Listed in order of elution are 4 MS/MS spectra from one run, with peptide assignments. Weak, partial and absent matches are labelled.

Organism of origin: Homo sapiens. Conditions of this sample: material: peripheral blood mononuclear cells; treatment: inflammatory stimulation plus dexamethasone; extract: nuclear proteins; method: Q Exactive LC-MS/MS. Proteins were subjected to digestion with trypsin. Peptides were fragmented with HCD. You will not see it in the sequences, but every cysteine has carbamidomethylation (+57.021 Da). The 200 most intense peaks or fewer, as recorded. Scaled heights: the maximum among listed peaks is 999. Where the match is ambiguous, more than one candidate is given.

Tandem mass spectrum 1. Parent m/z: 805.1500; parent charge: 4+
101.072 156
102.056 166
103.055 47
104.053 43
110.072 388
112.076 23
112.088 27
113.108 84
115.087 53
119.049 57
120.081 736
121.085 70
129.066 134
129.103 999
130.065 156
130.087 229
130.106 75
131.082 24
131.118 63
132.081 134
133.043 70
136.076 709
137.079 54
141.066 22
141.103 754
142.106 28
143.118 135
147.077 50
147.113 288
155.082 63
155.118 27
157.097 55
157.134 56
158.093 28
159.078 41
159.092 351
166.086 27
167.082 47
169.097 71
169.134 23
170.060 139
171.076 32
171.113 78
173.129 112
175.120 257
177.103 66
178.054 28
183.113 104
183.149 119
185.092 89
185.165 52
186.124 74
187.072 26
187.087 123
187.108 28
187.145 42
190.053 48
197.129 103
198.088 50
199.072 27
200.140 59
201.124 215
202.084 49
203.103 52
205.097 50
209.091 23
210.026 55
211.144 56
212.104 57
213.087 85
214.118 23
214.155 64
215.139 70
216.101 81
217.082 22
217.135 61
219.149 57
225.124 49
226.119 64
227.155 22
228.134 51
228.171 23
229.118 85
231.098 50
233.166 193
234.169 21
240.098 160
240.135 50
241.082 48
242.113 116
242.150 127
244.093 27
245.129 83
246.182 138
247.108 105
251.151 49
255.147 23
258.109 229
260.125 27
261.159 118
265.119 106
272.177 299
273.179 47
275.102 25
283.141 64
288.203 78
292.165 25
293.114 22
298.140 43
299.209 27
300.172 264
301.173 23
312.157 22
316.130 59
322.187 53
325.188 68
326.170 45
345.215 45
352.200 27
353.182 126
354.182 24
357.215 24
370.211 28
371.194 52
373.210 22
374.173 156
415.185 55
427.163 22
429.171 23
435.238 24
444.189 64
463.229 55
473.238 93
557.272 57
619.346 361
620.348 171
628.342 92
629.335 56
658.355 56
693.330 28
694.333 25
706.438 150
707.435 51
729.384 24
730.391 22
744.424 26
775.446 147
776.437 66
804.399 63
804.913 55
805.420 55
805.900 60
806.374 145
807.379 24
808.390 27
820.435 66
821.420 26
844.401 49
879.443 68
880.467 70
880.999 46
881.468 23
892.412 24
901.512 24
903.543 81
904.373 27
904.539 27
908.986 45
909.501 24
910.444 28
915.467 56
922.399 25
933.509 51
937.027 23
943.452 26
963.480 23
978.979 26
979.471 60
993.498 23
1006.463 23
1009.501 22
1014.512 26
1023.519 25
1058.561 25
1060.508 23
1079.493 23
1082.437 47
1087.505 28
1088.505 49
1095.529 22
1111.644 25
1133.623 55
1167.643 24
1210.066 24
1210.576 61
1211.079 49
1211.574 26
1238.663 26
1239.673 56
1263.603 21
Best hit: IWEQIQPDLHTNDECVATYKGVPFEVK isolated at M+1
Estimated confidence: favoured, 80%
Other candidates: IWEQIQPDLHTN[Deamidated]DECVATYKGVPFEVK - outside chance, 5%
Ion assignments (first sequence):
147.11	y1
246.18	y2
619.35	y5
1167.64	y10
978.98	y17++
300.17	b2
557.27	b4
129.10	y1-H2O
130.09	y1-NH3
228.17	y2-H2O
357.22	y3-H2O
1095.53	y19-NH3++
272.18	a2
326.17	int(PDL)
352.20	int(LHT)
353.18	int(EQI-H2O)
370.21	int(QIQ)
371.19	int(EQI)
374.17	int(PFE)
444.19	int(WEQ)
463.23	int(PDLH)
473.24	int(VPFE)
101.07	Q immonium
102.06	E immonium
110.07	H immonium
120.08	F immonium
133.04	C(cam) immonium
136.08	Y immonium
159.09	W immonium
121.09	F immonium iso1
130.11	y1-H2O iso1
137.08	Y immonium iso1
273.18	a2 iso1
301.17	b2 iso1
354.18	int(EQI-H2O) iso1
620.35	y5 iso1

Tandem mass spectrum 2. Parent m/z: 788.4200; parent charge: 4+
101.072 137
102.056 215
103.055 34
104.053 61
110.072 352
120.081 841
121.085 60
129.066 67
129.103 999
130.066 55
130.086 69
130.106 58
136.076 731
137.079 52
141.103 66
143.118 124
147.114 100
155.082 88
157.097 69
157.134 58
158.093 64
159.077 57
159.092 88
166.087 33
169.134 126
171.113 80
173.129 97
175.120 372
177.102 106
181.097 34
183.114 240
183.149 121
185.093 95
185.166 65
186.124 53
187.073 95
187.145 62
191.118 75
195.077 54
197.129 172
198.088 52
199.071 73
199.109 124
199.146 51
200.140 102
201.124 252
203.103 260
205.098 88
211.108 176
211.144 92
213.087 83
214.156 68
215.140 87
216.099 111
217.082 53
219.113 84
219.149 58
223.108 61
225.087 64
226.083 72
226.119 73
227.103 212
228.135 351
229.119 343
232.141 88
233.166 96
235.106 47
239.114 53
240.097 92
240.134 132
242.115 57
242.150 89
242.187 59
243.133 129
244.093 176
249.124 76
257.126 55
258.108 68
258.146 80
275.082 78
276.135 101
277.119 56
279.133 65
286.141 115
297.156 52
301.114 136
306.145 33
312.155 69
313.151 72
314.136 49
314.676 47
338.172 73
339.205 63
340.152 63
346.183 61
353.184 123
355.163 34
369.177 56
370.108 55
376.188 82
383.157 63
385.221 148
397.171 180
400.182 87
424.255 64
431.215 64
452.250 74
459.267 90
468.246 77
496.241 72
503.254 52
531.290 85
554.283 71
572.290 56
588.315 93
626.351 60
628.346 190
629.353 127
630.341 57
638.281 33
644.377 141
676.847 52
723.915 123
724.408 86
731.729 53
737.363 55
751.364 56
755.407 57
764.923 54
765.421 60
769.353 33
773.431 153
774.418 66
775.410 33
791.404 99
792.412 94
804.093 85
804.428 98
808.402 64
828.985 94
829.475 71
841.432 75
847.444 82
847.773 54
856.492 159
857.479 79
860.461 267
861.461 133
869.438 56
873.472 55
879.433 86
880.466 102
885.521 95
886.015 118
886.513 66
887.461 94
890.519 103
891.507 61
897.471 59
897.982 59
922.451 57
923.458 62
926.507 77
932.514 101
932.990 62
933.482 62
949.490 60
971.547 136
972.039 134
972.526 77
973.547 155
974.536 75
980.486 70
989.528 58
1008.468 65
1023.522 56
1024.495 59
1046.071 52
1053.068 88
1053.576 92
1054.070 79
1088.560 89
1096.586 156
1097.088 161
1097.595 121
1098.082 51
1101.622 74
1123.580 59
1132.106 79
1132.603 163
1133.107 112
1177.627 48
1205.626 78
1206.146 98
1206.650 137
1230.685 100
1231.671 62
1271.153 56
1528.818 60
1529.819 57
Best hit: LNEGVVEFASYGDLKNAIEKLSGKEINGR
Estimated confidence: secure, 99%
Mass error: +4.8 ppm
Ion assignments:
175.12	y1
232.14	y2
346.18	y3
459.27	y4
588.32	y5
773.43	y7
860.46	y8
973.55	y9
1101.62	y10
1230.69	y11
764.92	y14++
828.99	y15++
885.52	y16++
971.55	y18++
1053.07	y19++
1096.59	y20++
1132.11	y21++
1205.63	y22++
804.09	y22+++
228.14	b2
158.09	y1-NH3
286.14	y5-NH3++
755.41	y7-H2O
1123.58	y21-NH3++
211.11	b2-NH3
340.15	b3-NH3
397.17	b4-NH3
496.24	b5-NH3
200.14	a2
240.13	int(LSG-H2O)
258.15	int(LSG)
301.11	int(NEG)
306.15	int(FAS)
376.19	int(VEF)
400.18	int(NEGV)
102.06	E immonium
120.08	F immonium
136.08	Y immonium
121.09	F immonium iso1
137.08	Y immonium iso1
765.42	y14++ iso1
804.43	y22+++ iso1
861.46	y8 iso1
886.02	y16++ iso1
886.51	y16++ iso2
1053.58	y19++ iso1
1054.07	y19++ iso2
1097.09	y20++ iso1
1097.60	y20++ iso2
1132.60	y21++ iso1
1133.11	y21++ iso2

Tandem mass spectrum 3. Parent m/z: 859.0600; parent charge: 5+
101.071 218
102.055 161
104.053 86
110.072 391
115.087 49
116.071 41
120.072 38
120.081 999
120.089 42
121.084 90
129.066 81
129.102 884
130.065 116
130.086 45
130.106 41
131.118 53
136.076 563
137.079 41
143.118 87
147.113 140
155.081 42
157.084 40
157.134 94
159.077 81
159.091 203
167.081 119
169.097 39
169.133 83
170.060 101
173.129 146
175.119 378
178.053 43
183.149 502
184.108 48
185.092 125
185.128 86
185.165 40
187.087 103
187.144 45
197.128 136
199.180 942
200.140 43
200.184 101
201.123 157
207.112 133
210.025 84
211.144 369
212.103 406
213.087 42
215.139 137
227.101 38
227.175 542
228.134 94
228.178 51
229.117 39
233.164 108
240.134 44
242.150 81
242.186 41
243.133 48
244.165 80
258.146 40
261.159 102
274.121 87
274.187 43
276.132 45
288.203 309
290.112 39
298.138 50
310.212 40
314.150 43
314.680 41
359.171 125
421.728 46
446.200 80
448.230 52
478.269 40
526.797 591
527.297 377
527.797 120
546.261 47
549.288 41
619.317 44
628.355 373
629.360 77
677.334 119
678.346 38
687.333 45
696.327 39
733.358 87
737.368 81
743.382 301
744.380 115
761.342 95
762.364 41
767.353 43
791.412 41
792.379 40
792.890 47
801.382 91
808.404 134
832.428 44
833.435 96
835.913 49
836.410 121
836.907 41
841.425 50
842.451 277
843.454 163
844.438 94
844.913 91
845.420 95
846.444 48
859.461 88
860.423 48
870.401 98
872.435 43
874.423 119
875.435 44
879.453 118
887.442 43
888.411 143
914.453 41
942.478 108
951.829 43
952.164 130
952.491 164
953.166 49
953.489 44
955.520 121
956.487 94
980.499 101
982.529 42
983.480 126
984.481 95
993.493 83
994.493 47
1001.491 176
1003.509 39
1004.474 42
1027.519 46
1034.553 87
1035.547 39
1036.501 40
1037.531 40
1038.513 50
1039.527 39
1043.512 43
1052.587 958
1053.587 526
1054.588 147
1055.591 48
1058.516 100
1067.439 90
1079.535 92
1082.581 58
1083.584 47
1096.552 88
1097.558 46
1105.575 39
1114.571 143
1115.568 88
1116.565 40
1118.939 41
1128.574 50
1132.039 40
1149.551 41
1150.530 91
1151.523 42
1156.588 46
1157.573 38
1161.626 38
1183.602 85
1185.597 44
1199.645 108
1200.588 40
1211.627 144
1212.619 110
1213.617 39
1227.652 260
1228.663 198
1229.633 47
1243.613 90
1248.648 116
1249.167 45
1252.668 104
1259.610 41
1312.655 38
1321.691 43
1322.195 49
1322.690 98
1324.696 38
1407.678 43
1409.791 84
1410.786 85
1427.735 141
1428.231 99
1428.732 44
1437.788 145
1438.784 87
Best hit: LLEGEESRISLPLPNFSSLN[Deamidated]LRETNLDSLPLVDTHSKR
Estimated confidence: outside chance, 30%
Other candidates: LLEGEESRISLPLPNFSSLNLRETN[Deamidated]LDSLPLVDTHSKR - outside chance, 30%; LLEGEESRISLPLPN[Deamidated]FSSLNLRETNLDSLPLVDTHSKR - outside chance, 15%; LLEGEESRISLPLPNFSSLNLRETNLDSLPLVDTHSKR isolated at M+1 - outside chance, 15%
Ion assignments (first sequence):
175.12	y1
628.36	y5
314.68	y5++
743.38	y6
842.45	y7
421.73	y7++
955.52	y8
478.27	y8++
1052.59	y9
526.80	y9++
1161.63	y20++
1248.65	y22++
1427.74	y25++
952.16	y25+++
227.18	b2
914.45	b8
1114.57	b10
1227.65	b11
1324.70	b12
1437.79	b13
982.53	y17-NH3++
1096.55	b10-H2O
549.29	b10-NH3++
199.18	a2
1409.79	a13
310.21	int(PLV)
359.17	int(PNF)
446.20	int(PNFS)
102.06	E immonium
110.07	H immonium
120.08	F immonium
121.08	F immonium iso1
200.18	a2 iso1
228.18	b2 iso1
527.30	y9++ iso1
527.80	y9++ iso2
629.36	y5 iso1
744.38	y6 iso1
843.45	y7 iso1
952.49	y25+++ iso1
1053.59	y9 iso1
1054.59	y9 iso2
1055.59	y9 iso3
1097.56	b10-H2O iso1
1115.57	b10 iso1
1116.57	b10 iso2
1228.66	b11 iso1
1410.79	a13 iso1
1428.23	y25++ iso1
1428.73	y25++ iso2
1438.78	b13 iso1

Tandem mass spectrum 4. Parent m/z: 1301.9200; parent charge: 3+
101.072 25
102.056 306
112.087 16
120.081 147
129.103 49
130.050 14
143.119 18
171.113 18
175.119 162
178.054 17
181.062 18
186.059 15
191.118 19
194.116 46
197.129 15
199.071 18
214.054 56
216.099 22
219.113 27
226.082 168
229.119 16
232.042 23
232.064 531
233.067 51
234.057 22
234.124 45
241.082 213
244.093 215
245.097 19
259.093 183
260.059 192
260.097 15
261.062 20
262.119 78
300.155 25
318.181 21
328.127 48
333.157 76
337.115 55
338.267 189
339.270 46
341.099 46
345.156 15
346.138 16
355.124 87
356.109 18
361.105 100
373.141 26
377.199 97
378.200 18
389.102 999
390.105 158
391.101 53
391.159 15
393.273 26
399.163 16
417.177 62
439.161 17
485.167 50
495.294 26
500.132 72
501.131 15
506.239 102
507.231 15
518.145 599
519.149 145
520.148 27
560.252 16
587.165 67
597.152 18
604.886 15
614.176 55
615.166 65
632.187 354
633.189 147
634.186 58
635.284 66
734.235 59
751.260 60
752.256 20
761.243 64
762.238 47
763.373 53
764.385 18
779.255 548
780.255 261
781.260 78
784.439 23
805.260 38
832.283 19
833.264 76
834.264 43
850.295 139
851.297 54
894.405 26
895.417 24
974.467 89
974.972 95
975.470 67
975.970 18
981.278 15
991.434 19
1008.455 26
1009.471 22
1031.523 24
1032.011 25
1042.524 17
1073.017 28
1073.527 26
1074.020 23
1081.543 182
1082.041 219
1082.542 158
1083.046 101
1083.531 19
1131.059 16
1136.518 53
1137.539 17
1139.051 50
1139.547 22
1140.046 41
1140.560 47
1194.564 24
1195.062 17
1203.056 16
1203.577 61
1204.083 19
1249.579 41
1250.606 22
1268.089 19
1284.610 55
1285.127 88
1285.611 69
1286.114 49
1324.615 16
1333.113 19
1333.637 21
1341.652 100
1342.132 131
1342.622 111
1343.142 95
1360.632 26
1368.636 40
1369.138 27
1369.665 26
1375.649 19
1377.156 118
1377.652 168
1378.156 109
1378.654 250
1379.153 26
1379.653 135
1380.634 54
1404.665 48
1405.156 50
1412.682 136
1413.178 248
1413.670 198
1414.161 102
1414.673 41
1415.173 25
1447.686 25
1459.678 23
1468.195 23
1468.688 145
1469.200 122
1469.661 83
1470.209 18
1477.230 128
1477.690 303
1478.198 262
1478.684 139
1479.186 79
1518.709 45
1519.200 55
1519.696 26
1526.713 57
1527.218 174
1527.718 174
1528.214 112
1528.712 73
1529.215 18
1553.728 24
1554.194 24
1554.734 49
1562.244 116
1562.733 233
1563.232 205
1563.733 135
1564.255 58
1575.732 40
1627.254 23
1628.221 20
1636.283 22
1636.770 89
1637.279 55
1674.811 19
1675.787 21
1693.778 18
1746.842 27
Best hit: EMEEN[Deamidated]FAVEAANYQDTIGRLQDEIQNMKEEMAR
Estimated confidence: uncertain, 55%
Other candidates: EMEENFAVEAAN[Deamidated]YQDTIGRLQDEIQNMKEEMAR - outside chance, 20%; EMEENFAVEAANYQ[Deamidated]DTIGRLQDEIQNMKEEMAR - outside chance, 20%; EMEENFAVEAANYQDTIGRLQDEIQNMKEEMAR isolated at M+1 - outside chance, 5%
Ion assignments (first sequence):
175.12	y1
377.20	y3
506.24	y4
635.28	y5
763.37	y6
894.41	y7
1008.46	y8
1136.52	y9
1249.58	y10
1378.65	y11
974.47	y16++
1081.54	y18++
1139.05	y19++
1284.61	y21++
1341.65	y22++
1377.16	y23++
1412.68	y24++
1526.71	y26++
1562.24	y27++
991.43	y8-NH3
560.25	y9-NH3++
1360.63	y11-H2O
1073.02	y18-NH3++
1194.56	y20-NH3++
1333.11	y22-NH3++
1368.64	y23-NH3++
1468.20	y25-H2O++
1468.69	y25-NH3++
1553.73	y27-NH3++
1627.25	y28-NH3++
102.06	a1
300.16	int(AVE)
318.18	int(FAV)
101.07	Q immonium
112.09	R-NH3 immonium
120.08	F immonium
378.20	y3 iso1
974.97	y16++ iso1
975.47	y16++ iso2
975.97	y16++ iso3
1073.53	y18-NH3++ iso1
1074.02	y18-NH3++ iso2
1082.04	y18++ iso1
1082.54	y18++ iso2
1083.05	y18++ iso3
1139.55	y19++ iso1
1140.05	y19++ iso2
1195.06	y20-NH3++ iso1
1369.14	y23-NH3++ iso1
1377.65	y23++ iso1
1378.16	y23++ iso2
1379.65	y11 iso1
1413.18	y24++ iso1
1413.67	y24++ iso2
1414.16	y24++ iso3
1469.20	y25-NH3++ iso1
1527.22	y26++ iso1
1527.72	y26++ iso2
1528.21	y26++ iso3
1562.73	y27++ iso1
1563.23	y27++ iso2
1563.73	y27++ iso3